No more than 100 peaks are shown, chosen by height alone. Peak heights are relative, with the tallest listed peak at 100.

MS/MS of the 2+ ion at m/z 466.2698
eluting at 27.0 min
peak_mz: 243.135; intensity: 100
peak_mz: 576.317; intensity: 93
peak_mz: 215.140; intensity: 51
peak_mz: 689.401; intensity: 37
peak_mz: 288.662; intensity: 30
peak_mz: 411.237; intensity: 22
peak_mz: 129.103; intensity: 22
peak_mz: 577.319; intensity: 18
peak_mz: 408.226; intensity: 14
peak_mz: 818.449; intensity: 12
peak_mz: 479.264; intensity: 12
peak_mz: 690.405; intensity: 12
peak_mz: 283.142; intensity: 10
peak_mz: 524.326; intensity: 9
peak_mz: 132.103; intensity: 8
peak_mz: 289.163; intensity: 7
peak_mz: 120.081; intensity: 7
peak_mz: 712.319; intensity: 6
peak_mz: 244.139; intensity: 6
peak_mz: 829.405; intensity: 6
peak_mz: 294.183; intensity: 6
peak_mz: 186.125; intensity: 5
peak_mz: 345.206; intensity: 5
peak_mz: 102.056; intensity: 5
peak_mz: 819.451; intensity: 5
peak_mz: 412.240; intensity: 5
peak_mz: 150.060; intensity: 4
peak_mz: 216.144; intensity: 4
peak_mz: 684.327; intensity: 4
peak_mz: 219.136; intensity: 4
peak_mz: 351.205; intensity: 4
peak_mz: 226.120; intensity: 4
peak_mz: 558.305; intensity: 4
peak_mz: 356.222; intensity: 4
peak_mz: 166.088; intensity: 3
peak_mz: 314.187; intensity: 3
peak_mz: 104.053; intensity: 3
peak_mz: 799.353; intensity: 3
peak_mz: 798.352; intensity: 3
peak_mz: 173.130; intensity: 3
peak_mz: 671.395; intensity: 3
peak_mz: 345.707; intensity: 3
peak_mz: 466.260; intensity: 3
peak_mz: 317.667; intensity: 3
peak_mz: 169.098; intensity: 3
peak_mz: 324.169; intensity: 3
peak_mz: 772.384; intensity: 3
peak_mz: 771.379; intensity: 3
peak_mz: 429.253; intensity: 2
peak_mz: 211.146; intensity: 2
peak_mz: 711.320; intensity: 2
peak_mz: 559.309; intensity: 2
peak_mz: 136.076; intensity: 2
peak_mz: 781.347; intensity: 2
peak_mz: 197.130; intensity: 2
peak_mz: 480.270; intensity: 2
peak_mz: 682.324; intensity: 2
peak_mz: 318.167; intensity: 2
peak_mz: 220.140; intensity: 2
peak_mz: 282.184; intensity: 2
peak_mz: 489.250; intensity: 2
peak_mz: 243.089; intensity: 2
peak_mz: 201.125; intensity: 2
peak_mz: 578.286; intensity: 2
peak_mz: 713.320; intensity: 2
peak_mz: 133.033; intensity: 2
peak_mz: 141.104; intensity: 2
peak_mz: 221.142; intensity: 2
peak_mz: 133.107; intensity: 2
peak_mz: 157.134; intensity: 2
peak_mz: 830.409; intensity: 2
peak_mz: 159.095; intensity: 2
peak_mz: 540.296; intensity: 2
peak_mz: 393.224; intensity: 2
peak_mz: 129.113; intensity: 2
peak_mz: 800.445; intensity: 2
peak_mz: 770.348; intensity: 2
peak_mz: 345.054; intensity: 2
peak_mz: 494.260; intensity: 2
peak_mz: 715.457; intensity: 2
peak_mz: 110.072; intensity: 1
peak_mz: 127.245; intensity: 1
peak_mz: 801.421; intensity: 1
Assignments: b2 243.135 | y6 576.317 | a2 215.140 | y7 689.401 | y6++ 288.662 | internal PAGGK 411.237 | y6 iso1 577.319 | y4 408.226 | y8 818.449 | y5 479.264 | y7 iso1 690.405 | internal PAGG 283.142 | y6++ iso1 289.163 | imm. F 120.081 | b2 iso1 244.139 | y2 294.183 | internal GK 186.125 | y7++ 345.206 | imm. E 102.056 | y8 iso1 819.451 | internal PAGGK iso1 412.240 | a2 iso1 216.144 | y3 351.205 | internal PAG 226.120 | b3 356.222 | y1 166.088 | y7++ iso1 345.707 | internal PA 169.098 | internal LP 211.146 | y5 iso1 480.270 | internal LPA 282.184 | internal PA-CO 141.104 | y8-NH3 801.421
Sequence: IELPAGGKF 99%
Chemical formula: C44H70N10O12 | Mass error: +8.1 ppm | Termini: one end was not made by the enzyme | Residues the ladder does not order: none

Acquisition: The sample is from Desulfofundulus sp. TPOSR. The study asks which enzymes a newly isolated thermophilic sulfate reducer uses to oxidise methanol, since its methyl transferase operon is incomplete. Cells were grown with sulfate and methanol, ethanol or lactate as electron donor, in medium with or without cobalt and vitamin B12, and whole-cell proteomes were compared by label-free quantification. Experimental condition: strain: TPOSR (DSM 110707); genome: GCF_011393055.1; material: cells; treatment: methanol (20 mM) as electron donor; time: mid-exponential phase. The digesting enzyme was trypsin. MS instrument: Orbitrap Exploris 480 | fragmentation: HCD.